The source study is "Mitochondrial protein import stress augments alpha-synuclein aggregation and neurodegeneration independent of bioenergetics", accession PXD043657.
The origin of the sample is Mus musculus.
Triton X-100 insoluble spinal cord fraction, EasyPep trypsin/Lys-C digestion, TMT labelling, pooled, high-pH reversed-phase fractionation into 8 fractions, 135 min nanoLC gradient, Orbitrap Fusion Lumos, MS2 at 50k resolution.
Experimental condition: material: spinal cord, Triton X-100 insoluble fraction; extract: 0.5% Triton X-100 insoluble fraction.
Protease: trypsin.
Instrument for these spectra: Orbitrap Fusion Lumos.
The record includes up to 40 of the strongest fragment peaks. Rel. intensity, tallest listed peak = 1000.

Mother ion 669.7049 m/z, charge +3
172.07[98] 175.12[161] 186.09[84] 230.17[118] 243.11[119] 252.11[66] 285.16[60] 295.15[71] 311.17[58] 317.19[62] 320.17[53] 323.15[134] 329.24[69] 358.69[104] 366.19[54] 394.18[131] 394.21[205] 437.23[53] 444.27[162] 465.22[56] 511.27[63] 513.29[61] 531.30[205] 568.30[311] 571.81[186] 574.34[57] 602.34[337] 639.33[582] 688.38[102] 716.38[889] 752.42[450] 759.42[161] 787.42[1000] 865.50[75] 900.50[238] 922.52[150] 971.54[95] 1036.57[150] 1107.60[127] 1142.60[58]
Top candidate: [+229.1629]-VDSANALANGLIAGGHAAR
ID confidence: 99%
Other candidates: none
Modified residues: a TMT 6/10/11-plex tag on the N-terminus; Formula: C82[13C]4H144N27[15N]O27; Theoretical neutral mass: 2006.0860 Da; Intensity explained: 88%; Organism: Mus musculus; Measured neutral mass: 2006.093 Da; Order not shown by the fragments: G15-H16
Ion assignments:
172.07[98][int NG] 175.12[161][y1] 186.09[84][int AN] 230.17[118][intact tag] 243.11[119][int ANG] 252.11[66][int GGH] 285.16[60][int NGL] 295.15[71][none] 311.17[58][none] 317.19[62][y3] 320.17[53][y7(2+)] 323.15[134][int AGGH] 329.24[69][b1] 358.69[104][none] 366.19[54][none] 394.18[131][none] 394.21[205][none] 437.23[53][y4-17] 444.27[162][b2] 465.22[56][none] 511.27[63][y5] 513.29[61][b3-18] 531.30[205][b3] 568.30[311][y6] 571.81[186][none] 574.34[57][a4] 602.34[337][b4] 639.33[582][y7] 688.38[102][a5] 716.38[889][b5] 752.42[450][y8] 759.42[161][a6] 787.42[1000][b6] 865.50[75][y9] 900.50[238][b7] 922.52[150][y10] 971.54[95][b8] 1036.57[150][y11] 1107.60[127][y12] 1142.60[58][b10]